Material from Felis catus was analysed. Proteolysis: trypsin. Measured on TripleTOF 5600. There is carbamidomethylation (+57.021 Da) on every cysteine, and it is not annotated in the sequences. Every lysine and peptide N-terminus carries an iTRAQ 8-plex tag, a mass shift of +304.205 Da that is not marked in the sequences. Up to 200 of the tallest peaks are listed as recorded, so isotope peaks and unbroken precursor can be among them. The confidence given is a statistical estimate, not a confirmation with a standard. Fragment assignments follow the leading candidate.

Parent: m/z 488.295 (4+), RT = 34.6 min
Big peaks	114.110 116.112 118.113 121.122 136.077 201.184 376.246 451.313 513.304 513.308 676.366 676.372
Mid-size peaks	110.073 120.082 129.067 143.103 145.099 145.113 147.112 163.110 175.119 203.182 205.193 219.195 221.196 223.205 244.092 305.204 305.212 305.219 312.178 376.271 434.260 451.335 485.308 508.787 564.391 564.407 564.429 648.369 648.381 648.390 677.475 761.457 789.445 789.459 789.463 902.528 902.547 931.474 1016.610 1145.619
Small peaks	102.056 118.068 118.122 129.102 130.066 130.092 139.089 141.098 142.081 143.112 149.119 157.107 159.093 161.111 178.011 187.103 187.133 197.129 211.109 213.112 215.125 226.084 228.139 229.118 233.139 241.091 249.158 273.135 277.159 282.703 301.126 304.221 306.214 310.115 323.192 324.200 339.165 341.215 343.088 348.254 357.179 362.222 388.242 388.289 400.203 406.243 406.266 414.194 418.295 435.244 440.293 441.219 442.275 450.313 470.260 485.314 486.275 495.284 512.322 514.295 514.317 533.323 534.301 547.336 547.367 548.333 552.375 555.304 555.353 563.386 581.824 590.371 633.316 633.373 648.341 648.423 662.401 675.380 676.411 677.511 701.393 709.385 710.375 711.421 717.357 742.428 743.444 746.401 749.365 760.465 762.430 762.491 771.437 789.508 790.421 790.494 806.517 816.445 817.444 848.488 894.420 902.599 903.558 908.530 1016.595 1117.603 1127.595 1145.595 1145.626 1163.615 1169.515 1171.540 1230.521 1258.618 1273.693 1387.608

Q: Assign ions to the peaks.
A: 676.372: b3, 451.313: y1, 121.122: tag reporter, 376.246: b1, 513.308: b2, 136.077: imm Y, 114.110: tag reporter, 116.112: tag reporter, 118.113: tag reporter, 789.459: b4, 110.073: imm H, 761.457: a4, 902.547: b5, 485.308: a2, 305.212: whole tag, 508.787: b6++, 564.407: y2, 648.381: a3, 677.475: y3, 514.317: b2 isotope, 357.179: internal-LNE, 1145.626: b7, 1016.595: b6, 118.122: tag reporter, 1127.595: b7-H2O, 470.260: internal-ILNE, 1273.693: b8, 339.165: internal-LNE-H2O, 102.056: imm E, 282.703: y2++, 771.437: b4-H2O, 348.254: a1, 903.558: b5 isotope, 547.367: y2-NH3, 306.214: whole tag isotope

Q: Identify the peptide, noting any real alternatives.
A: AHYILNEQILK
Certainty: 99%

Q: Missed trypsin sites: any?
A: No missed cleavages.

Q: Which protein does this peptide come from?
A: Pregnancy zone protein-like (PZP, A0ABI7YCX2), residues 476 to 486.

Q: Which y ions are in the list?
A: y1, y2 and y3.